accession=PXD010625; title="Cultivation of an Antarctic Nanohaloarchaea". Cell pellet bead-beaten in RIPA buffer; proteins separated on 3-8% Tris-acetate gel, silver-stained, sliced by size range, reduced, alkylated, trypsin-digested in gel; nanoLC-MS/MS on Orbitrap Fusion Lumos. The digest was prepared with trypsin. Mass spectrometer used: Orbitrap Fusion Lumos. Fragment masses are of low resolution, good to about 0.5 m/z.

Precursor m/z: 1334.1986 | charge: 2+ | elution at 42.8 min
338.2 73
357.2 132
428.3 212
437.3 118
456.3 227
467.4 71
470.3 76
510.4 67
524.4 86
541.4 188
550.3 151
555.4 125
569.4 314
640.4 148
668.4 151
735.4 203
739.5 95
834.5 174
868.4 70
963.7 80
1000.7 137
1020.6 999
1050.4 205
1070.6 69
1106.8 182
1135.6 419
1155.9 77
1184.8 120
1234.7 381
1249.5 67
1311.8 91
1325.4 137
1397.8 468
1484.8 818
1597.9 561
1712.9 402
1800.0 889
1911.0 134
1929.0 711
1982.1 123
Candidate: GLEGVLVAESDLSYVDGEVGKLVYR (0.99)
Elemental formula: C119H191N29O40 | Calculated monoisotopic mass: 2666.3803 Da | Mass error: +0.9 ppm | Intensity explained: 94% | Bond coverage: 21 of 24 | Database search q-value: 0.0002
Assignments: 1020.6 = y9; 1800.0 = y16; 1484.8 = y13; 1929.0 = y17; 1597.9 = y14; 1397.8 = y12; 1135.6 = y10; 1712.9 = y15; 1234.7 = y11; 569.4 = b6; 456.3 = b5; 428.3 = a5; 1050.4 = y19 2+; 735.4 = y6; 541.4 = a6; 1106.8 = y20 2+; 834.5 = y7; 668.4 = b7; 550.3 = y4; 640.4 = a7; 1000.7 = y18 2+; 1325.4 = parent-H2O 2+; 1911.0 = y17-H2O; 357.2 = b4; 1982.1 = y18-H2O; 1184.8 = y22 2+; 437.3 = y3; 739.5 = b8; 963.7 = y8; 338.2 = y2; 868.4 = b9; 1070.6 = b11; 1249.5 = y23 2+